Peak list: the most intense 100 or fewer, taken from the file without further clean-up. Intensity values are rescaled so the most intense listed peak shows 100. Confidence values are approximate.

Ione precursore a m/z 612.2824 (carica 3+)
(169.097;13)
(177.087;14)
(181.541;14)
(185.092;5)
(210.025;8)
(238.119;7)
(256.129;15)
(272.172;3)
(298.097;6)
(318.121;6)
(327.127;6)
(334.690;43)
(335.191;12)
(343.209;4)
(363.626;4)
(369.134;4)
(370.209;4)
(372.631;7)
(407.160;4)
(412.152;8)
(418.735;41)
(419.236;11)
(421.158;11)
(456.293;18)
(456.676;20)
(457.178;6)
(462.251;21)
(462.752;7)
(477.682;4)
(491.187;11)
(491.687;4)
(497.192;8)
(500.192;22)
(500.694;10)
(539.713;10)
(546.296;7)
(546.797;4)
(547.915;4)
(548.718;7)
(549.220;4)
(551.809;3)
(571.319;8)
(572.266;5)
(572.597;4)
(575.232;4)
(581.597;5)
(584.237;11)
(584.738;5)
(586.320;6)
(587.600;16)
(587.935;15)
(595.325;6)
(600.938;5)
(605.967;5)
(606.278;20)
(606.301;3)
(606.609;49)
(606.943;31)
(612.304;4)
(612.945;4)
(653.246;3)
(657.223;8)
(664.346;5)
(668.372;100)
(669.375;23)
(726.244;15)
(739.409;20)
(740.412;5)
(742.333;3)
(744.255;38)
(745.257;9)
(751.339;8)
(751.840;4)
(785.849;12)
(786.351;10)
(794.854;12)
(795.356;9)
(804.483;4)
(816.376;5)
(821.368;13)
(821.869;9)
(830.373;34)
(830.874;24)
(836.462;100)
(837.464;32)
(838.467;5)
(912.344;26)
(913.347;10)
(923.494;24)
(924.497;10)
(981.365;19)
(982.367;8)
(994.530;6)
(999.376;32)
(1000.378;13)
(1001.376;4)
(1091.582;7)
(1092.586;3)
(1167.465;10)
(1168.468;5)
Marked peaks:
  169.097 internal-PA
  185.092 internal-SP
  238.119 internal-SPA-18
  256.129 internal-SPA
  272.172 y2
  298.097 b2
  334.690 y6^2
  335.191 y6^2 13C
  343.209 y3
  363.626 b6-18^2
  369.134 b3
  370.209 y7^2
  372.631 b6^2
  412.152 b7-18^2
  418.735 y8^2
  419.236 y8^2 13C
  421.158 b7^2
  456.293 y4
  456.676 b8^2
  457.178 b8^2 13C
  462.251 y9^2
  462.752 y9^2 13C
  491.187 b9-18^2
  491.687 b9-18^2 13C
  497.192 b4
  500.192 b9^2
  500.694 b9^2 13C
  539.713 b10-18^2
  546.296 y11^2
  546.797 y11^2 13C
  548.718 b10^2
  549.220 b10^2 13C
  571.319 y5
  575.232 b11-18^2
  584.237 b11^2
  584.738 b11^2 13C
  606.278 parent-18^3
  606.609 parent-17^3
  606.943 parent-17^3 13C
  657.223 b5
  668.372 y6
  669.375 y6 13C
  726.244 b6-18
  739.409 y7
  740.412 y7 13C
  744.255 b6
  745.257 b6 13C
  836.462 y8
  837.464 y8 13C
  838.467 y8 13C2
  912.344 b8
  913.347 b8 13C
  923.494 y9
  924.497 y9 13C
  981.365 b9-18
  982.367 b9-18 13C
  994.530 y10
  999.376 b9
  1000.378 b9 13C
  1001.376 b9 13C2
  1091.582 y11
  1092.586 y11 13C
  1167.465 b11
  1168.468 b11 13C
Likeliest peptide: C[+57.0215]HAQC[+57.0215]SPASPAPDLAPR
Posterior probability: 0.99
PTMs: carbamidomethylation on C1 and carbamidomethylation on C5
Cleavages seen: 14 of 16
Neutral mass: 1833.825 Da

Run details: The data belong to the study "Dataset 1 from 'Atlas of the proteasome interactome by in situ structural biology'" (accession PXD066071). Taxon: Homo sapiens. Recorded for this sample: treatment: in situ SDA crosslinking with UV; fraction: SEC fraction 9. Protein cleavage by trypsin. Recorded on Orbitrap Eclipse.